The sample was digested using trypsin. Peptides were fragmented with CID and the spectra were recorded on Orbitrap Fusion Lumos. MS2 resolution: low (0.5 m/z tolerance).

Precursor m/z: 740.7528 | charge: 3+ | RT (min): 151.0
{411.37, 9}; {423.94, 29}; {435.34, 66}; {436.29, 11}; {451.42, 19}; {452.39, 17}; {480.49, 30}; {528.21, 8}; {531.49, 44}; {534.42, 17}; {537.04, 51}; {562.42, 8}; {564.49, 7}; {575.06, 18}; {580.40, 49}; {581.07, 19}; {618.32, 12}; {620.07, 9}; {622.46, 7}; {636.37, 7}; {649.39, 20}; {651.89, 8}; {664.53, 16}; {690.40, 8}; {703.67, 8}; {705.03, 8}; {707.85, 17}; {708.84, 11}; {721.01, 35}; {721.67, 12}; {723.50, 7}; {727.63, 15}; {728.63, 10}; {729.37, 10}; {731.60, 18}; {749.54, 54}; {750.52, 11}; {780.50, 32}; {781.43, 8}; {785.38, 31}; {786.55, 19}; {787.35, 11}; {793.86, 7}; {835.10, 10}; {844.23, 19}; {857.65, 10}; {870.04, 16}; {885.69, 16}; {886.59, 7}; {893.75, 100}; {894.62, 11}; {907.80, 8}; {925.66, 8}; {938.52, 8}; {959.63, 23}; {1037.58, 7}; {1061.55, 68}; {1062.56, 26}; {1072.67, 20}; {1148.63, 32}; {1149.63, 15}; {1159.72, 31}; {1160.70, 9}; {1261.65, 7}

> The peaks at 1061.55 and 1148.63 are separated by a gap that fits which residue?
gap=87.08; residue=serine (S); residue mass=87.03

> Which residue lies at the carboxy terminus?
It is arginine (R).

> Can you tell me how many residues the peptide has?
17 residues.

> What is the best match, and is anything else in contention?
(+304.21)-FPSLPILSPALMDVPYR (prob. 0.99)

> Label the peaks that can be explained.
[(435.34, "y3"), (534.42, "y4"), (649.39, "y5"), (780.50, "y6"), (1061.55, "y9"), (531.49, "y9^2"), (1148.63, "y10"), (575.06, "y10^2"), (1261.65, "y11"), (636.37, "b3"), (749.54, "b4"), (959.63, "b6"), (480.49, "b6^2"), (1072.67, "b7"), (537.04, "b7^2"), (1159.72, "b8"), (580.40, "b8^2"), (664.53, "b10^2"), (721.01, "b11^2"), (844.23, "b13^2"), (893.75, "b14^2"), (622.46, "y11-H2O^2"), (727.63, "y13-H2O^2"), (618.32, "b3-H2O"), (731.60, "b4-H2O"), (620.07, "b9-H2O^2"), (835.10, "b13-H2O^2"), (436.29, "y3 13C"), (750.52, "b4 13C"), (781.43, "y6 13C"), (1062.56, "y9 13C"), (1149.63, "y10 13C"), (1160.70, "b8 13C")]

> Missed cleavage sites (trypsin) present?
No, none.

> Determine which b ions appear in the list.
b3, b4, b6, b7, b8, b10, b11, b13 and b14.

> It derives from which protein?
Glycogen debranching enzyme (AGL, P35573), residues 1053 to 1069.